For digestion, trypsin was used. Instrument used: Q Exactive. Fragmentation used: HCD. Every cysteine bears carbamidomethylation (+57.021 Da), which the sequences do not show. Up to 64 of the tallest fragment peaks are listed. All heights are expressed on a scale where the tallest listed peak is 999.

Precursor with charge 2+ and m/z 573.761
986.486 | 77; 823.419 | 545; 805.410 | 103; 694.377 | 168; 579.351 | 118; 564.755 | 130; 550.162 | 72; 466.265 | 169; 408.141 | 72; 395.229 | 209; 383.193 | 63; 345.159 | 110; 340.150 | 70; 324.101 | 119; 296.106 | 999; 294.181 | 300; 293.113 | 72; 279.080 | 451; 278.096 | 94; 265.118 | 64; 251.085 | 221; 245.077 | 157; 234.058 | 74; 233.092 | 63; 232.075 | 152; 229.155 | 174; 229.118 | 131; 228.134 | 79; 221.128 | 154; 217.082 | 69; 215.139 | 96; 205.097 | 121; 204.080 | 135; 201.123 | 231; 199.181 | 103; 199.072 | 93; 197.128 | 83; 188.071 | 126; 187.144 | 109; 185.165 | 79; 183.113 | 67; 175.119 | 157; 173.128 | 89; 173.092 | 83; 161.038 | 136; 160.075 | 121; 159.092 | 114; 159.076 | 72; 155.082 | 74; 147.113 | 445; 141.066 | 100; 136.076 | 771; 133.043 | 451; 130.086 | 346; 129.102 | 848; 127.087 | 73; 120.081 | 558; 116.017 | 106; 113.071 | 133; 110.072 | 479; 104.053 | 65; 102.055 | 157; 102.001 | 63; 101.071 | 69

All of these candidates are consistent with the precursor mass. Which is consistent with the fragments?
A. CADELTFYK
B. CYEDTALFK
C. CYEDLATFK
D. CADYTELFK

The answer is C, CYEDLATFK.

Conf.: confident
Explained peaks:
296.106: a2
129.102: y1-H2O
136.076: imm Y
120.081: imm F
823.419: y7
133.043: a1
147.113: y1
130.086: y1-NH3
294.181: y2
201.123: int. DL-CO
395.229: y3
466.265: y4
694.377: y6
245.077: int. ED
102.055: imm E
229.118: int. DL
564.755: p-H2O^2
324.101: b2
579.351: y5
805.410: y7-H2O
173.092: int. AT
986.486: y8
155.082: int. AT-H2O
293.113: int. YE
408.141: int. YED
550.162: b4-H2O
217.082: int. ED-CO
265.118: int. YE-CO